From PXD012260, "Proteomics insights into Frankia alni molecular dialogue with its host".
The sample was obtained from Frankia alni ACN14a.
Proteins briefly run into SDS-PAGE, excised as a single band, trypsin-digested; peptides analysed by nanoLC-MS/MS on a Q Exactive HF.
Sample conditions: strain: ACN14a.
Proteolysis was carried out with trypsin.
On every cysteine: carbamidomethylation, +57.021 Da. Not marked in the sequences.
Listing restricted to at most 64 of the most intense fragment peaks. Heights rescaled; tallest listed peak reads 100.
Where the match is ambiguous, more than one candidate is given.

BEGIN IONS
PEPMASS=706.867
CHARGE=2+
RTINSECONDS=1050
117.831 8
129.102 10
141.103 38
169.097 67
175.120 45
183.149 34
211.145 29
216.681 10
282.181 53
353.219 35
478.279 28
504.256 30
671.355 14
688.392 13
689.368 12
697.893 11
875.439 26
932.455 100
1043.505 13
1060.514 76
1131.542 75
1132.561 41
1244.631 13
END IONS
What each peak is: 932.455 [y10] | 1060.514 [y11] | 1131.542 [y12] | 169.097 [b2] | 282.181 [b3] | 175.120 [y1] | 141.103 [a2] | 353.219 [b4] | 183.149 [int PI-CO] | 504.256 [y5] | 211.145 [int PI] | 875.439 [y9] | 671.355 [y14^2] | 1244.631 [y13] | 1043.505 [y11-NH3]
First choice: APIAQGGTNVSGGQR (99%)
Mods: none
Matched intensity: 83%
Taxon: Frankia alni
Neutral mass: 1411.719 Da
Cleavage: one end was not made by the enzyme
Order not shown by the fragments: G7-V10, S11-Q14